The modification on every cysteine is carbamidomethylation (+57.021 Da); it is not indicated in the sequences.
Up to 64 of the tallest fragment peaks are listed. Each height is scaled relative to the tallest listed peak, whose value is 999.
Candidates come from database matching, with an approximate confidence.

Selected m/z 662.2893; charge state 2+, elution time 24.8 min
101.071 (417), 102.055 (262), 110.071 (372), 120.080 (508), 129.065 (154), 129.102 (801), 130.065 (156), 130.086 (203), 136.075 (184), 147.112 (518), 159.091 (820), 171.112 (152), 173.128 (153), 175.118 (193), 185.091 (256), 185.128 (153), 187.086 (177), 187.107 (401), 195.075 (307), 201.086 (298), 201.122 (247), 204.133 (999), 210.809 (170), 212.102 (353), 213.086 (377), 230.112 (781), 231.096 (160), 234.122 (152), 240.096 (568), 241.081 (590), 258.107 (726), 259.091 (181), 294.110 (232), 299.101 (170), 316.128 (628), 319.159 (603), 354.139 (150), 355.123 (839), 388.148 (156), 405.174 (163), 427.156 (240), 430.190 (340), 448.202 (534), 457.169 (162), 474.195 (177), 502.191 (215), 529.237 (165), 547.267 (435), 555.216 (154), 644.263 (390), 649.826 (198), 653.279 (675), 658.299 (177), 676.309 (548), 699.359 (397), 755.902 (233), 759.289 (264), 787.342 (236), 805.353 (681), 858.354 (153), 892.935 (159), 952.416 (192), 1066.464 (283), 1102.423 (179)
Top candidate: QENFEEVEDGK
Probability: 99%
PTMs: none | Monoisotopic mass: 1322.5626 Da | Precursor error: +1.1 ppm | Backbone bonds with an ion: 9 of 10 | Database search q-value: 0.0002 | Termini: one end was not made by the enzyme
Peak annotations:
101.071 417 a1+
102.055 262 imm. E
110.071 372 unassigned
120.080 508 imm. F
129.065 154 unassigned
129.102 801 y1-H2O+
130.065 156 unassigned
130.086 203 y1-NH3+
136.075 184 unassigned
147.112 518 y1+
159.091 820 unassigned
171.112 152 unassigned
173.128 153 unassigned
175.118 193 unassigned
185.091 256 unassigned
185.128 153 unassigned
187.086 177 unassigned
187.107 401 y2-NH3+
195.075 307 unassigned
201.086 298 unassigned
201.122 247 unassigned
204.133 999 y2+
210.809 170 unassigned
212.102 353 unassigned
213.086 377 unassigned
230.112 781 a2+
231.096 160 internal EE-CO
234.122 152 unassigned
240.096 568 b2-H2O+
241.081 590 b2-NH3+
258.107 726 b2+
259.091 181 internal EE
294.110 232 unassigned
299.101 170 unassigned
316.128 628 unassigned
319.159 603 y3+
354.139 150 b3-H2O+
355.123 839 b3-NH3+
388.148 156 unassigned
405.174 163 unassigned
427.156 240 unassigned
430.190 340 y4-H2O+
448.202 534 y4+
457.169 162 unassigned
474.195 177 unassigned
502.191 215 b4-NH3+
529.237 165 unassigned
547.267 435 y5+
555.216 154 unassigned
644.263 390 unassigned
649.826 198 unassigned
653.279 675 prec-H2O++
658.299 177 y6-H2O+
676.309 548 y6+
699.359 397 unassigned
755.902 233 unassigned
759.289 264 b6-H2O+
787.342 236 y7-H2O+
805.353 681 y7+
858.354 153 b7-H2O+
892.935 159 unassigned
952.416 192 y8+
1066.464 283 y9+
1102.423 179 b9-H2O+

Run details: Organism: Actinia fragacea. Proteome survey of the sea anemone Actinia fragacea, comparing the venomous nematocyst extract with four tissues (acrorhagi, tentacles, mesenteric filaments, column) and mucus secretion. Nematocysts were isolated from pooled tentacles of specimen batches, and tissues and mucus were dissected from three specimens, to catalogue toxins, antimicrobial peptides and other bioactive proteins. Sample details: extract: SDT buffer protein extract, trypsin digest. The proteins were cleaved with trypsin. The experiment used Q Exactive HF as its mass spectrometer.